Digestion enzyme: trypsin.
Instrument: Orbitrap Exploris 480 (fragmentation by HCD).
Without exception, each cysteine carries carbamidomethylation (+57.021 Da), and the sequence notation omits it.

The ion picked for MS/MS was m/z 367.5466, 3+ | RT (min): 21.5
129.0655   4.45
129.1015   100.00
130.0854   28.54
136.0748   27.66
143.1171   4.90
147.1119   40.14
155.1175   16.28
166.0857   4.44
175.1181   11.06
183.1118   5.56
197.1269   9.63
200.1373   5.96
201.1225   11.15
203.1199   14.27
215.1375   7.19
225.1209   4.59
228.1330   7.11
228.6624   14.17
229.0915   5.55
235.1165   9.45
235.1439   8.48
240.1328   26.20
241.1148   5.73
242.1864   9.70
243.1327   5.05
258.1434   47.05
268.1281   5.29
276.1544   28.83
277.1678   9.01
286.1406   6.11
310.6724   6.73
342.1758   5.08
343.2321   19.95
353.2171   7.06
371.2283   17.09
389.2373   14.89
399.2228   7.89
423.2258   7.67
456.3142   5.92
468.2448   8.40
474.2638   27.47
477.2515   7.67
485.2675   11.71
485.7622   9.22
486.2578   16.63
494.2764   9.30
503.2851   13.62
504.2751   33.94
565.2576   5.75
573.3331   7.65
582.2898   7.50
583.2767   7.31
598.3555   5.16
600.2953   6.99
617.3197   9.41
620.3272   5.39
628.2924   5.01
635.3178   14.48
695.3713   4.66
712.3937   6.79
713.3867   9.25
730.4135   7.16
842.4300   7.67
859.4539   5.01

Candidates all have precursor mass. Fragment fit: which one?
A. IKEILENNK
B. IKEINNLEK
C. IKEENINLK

Chosen: B (IKEINNLEK). b and y ion matches: 7 for A, 12 for B and 6 for C.

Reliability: secure
Peak identities: 129.1015 (y1-H2O+), 258.1434 (y2-H2O+), 147.1119 (y1+), 276.1544 (y2+), 130.0854 (y1-NH3+), 343.2321 (a3+), 371.2283 (b3+), 486.2578 (y4-NH3+), 389.2373 (y3+), 503.2851 (y4+), 485.2675 (y4-H2O+), 242.1864 (b2+), 617.3197 (y5+), 494.2764 (y8++), 713.3867 (y6-NH3+), 485.7622 (y8-NH3++), 842.4300 (y7-NH3+), 215.1375 (int(EI-CO)), 730.4135 (y6+), 228.1330 (int(IN)), 353.2171 (b3-H2O+), 600.2953 (y5-NH3+), 712.3937 (b6+), 200.1373 (int(IN-CO)), 229.0915 (int(NN)), 598.3555 (b5+), 342.1758 (int(INN)), 243.1327 (int(EI)), 859.4539 (y7+), 695.3713 (b6-NH3+), 225.1209 (int(EI-H2O))